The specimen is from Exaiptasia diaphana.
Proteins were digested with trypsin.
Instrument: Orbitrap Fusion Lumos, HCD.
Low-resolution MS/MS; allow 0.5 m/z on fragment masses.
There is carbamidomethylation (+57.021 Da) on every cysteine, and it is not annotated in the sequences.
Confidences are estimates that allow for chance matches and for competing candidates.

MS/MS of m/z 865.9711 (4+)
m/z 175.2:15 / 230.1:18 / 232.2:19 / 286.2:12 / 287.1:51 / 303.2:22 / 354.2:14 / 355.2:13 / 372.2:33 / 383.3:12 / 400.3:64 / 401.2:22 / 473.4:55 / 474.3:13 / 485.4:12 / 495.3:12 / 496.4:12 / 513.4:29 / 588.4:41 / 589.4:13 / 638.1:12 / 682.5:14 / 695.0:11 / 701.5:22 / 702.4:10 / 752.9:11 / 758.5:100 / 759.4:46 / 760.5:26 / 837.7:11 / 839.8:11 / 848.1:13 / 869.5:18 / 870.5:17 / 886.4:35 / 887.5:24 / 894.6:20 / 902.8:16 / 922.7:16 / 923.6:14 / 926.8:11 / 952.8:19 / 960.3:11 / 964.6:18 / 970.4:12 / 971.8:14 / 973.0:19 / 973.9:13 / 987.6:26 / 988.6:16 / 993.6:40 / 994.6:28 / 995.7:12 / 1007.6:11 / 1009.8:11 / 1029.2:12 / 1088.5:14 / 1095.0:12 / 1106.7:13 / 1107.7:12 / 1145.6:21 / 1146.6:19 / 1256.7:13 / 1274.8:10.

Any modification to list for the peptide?
No.

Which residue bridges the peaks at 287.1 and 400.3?
Gap 113.2: leucine or isoleucine (L/I), residue mass 113.1.

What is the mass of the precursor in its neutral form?
By the relation M = (m/z − 1.00728) × 4, M is 3459.855 Da.

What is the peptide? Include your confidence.
DNGIIPGIKVDKGVVPLAGTLEEGTTQGLDGLAGR [0.99]

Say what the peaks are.
y1 +R = 175.2, y2 +G = 232.2, y3 +A = 303.2, y5 +GL = 473.4, y6 +D = 588.4, y7 +L = 701.5, y8 +G = 758.5, y9 +Q = 886.4, y10 +T = 987.6, y11 +T = 1088.5, y12 +G = 1145.6, y13 +E = 1274.8, y13^2 = 638.1, b2 +DN = 230.1, b3 +G = 287.1, b4 +I = 400.3, b5 +I = 513.4, b10 = 1007.6, b19^2 = 922.7, y3-NH3 = 286.2, y9-NH3 = 869.5, y13-H2O = 1256.7, b5-H2O = 495.3, a4 = 372.2, a5 = 485.4, b4 iso1 = 401.2, y5 iso1 = 474.3, y6 iso1 = 589.4, y7 iso1 = 702.4, y8 iso1 = 759.4, y9 iso1 = 887.5, y10 iso1 = 988.6, y12 iso1 = 1146.6

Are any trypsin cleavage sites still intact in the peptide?
2 missed: after K9 and K12.

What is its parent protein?
Fructose-bisphosphate aldolase (A0A913WT73), residues 97 to 131.